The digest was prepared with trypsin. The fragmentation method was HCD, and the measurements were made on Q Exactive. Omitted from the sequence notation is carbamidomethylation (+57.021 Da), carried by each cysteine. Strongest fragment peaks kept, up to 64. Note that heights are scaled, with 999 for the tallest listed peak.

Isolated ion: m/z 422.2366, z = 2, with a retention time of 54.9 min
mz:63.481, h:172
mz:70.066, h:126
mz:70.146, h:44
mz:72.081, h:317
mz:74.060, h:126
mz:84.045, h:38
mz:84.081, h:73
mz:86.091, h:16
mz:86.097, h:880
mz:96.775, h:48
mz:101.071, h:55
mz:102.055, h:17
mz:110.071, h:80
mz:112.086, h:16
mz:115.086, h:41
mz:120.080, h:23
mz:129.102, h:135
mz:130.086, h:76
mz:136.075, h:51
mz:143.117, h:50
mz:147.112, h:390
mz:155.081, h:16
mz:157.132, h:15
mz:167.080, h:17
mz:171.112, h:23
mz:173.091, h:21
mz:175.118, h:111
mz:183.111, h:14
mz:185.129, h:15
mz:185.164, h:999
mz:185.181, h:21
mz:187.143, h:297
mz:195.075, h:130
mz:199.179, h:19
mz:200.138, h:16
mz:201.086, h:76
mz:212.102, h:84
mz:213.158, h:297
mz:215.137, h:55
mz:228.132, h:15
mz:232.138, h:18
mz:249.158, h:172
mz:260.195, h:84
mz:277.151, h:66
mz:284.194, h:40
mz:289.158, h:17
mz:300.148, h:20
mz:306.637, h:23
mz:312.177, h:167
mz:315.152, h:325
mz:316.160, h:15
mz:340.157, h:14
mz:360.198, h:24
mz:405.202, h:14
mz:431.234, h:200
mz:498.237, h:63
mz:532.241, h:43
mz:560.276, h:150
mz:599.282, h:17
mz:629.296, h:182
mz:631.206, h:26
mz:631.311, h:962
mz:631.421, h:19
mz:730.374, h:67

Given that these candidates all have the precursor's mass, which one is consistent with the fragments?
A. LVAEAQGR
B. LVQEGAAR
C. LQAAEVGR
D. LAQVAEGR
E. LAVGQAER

Which one? A, LVAEAQGR.

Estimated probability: 99%
Peak annotations:
  72.081 immonium V
  84.045 immonium E-H2O
  86.097 immonium L/I
  101.071 immonium Q
  102.055 immonium E
  112.086 immonium R-NH3
  143.117 VA-CO internal
  171.112 VA internal
  173.091 AE-CO internal
  175.118 y1
  185.164 a2
  201.086 AE internal
  213.158 b2
  232.138 y2
  284.194 b3
  316.160 y6++
  360.198 y3
  431.234 y4
  560.276 y5
  631.311 y6
  730.374 y7